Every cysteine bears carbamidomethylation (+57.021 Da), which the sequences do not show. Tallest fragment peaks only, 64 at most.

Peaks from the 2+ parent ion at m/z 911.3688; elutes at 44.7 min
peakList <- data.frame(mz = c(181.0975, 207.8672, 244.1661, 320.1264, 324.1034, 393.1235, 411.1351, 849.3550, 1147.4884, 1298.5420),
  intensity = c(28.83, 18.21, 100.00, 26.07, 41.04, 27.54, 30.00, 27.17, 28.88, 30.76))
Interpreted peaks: 244.17 -> y2 | 324.10 -> b2 | 393.12 -> b3-H2O | 411.14 -> b3 | 1147.49 -> y10-CH4SO | 1298.54 -> y11
Matches: {"YCSLSCGTCDQM[+15.9949]VPK": "90%"}
Calculated monoisotopic mass: 1820.7202 Da | Precursor mass error: +1.6 ppm | Intensity explained: 72% | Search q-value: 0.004 | Protein match: Spermidine synthase (THAPSDRAFT_21371, B8BUZ5) | Protein positions: 955-969 | Neutral mass: 1820.723 Da

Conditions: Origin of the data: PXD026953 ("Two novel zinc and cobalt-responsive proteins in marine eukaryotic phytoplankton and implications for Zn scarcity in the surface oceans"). The sample: organism: Thalassiosira pseudonana; strain: CCMP1335; material: whole cells; treatment: cobalt added (no zinc); time: log phase; medium: EDTA-buffered trace metal seawater medium. Proteolytic enzyme: trypsin. MS instrument: Q Exactive.